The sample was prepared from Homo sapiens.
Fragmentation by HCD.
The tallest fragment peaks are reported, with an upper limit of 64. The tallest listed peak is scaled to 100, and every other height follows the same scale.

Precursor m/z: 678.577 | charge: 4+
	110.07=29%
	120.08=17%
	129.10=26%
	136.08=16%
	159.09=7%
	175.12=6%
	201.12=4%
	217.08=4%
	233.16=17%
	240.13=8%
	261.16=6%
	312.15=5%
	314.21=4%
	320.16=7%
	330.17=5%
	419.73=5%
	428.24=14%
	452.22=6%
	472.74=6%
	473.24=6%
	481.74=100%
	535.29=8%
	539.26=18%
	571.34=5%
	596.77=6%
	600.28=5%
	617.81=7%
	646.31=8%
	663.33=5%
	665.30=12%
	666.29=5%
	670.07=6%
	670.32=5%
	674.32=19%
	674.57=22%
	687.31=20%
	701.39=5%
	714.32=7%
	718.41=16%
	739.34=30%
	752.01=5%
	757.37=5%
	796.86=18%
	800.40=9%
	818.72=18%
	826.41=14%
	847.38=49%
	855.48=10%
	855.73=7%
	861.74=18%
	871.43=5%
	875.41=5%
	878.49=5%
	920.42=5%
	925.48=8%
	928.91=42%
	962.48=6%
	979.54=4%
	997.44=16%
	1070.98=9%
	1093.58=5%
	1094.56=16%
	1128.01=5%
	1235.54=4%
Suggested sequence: KESILFHYTDWVDDQRPENYR
Est. probability: 0.99
Calculated monoisotopic mass: 2710.2776 Da
Cleavages seen: 15 of 20
Protein: Cholinesterase (BCHE, P06276)
Residues: 394-414
Protein's organism: Homo sapiens
Observed mass: 2710.279 Da
Residues the ladder does not order: S3-I4, Q15-E18, N19-Y20
Marked peaks: 175.12 (y1) | 452.22 (y3) | 962.48 (y7) | 481.74 (y7 2+) | 539.26 (y8 2+) | 596.77 (y9 2+) | 646.31 (y10 2+) | 739.34 (y11 2+) | 796.86 (y12 2+) | 847.38 (y13 2+) | 928.91 (y14 2+) | 997.44 (y15 2+) | 665.30 (y15 3+) | 1070.98 (y16 2+) | 714.32 (y16 3+) | 752.01 (y17 3+) | 818.72 (y19 3+) | 861.74 (y20 3+) | 571.34 (b5) | 718.41 (b6) | 855.48 (b7) | 428.24 (b7 2+) | 617.81 (b10 2+) | 875.41 (b14 2+) | 472.74 (y7-H2O 2+) | 240.13 (b2-H2O) | 701.39 (b6-NH3) | 419.73 (b7-NH3 2+) | 674.32 (prec-NH3 4+) | 201.12 (internal SI) | 217.08 (internal ES) | 233.16 (internal LF-CO) | 261.16 (internal LF) | 312.15 (internal ESI-H2O) | 314.21 (internal SIL) | 330.17 (internal ESI) | 110.07 (immonium H) | 120.08 (immonium F) | 136.08 (immonium Y) | 159.09 (immonium W) | 674.57 (prec-NH3 4+ isotope)